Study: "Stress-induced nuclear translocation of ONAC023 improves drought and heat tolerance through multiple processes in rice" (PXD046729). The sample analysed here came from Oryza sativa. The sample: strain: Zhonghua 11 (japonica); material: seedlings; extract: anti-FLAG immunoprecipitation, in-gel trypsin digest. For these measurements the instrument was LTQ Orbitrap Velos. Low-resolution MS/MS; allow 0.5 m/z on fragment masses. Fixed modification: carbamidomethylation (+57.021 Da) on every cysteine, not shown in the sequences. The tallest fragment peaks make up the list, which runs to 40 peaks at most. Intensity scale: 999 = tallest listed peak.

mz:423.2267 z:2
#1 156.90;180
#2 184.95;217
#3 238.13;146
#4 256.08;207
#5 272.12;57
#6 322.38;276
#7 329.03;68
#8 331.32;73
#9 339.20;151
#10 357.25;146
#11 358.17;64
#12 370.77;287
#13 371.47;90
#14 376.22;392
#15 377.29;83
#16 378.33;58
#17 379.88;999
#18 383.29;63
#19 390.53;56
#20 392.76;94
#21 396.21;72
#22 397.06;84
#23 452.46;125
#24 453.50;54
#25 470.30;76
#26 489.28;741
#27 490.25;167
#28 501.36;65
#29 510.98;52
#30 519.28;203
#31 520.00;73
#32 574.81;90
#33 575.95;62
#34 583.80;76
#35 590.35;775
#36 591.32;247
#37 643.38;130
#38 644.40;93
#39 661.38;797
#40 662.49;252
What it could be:
* SPADK[+42.0106]TGK, tentative, 60%
* SPADKTGK[+42.0106], speculative, 35%
The fragments leave the site open.
Fragment annotation (best match):
156.90: a2
184.95: b2
238.13: b3-18 or y4^2+
256.08: b3
331.32: y6^2+
379.88: y7^2+
590.35: y5
591.32: y5 isotope
643.38: y6-18
661.38: y6
662.49: y6 isotope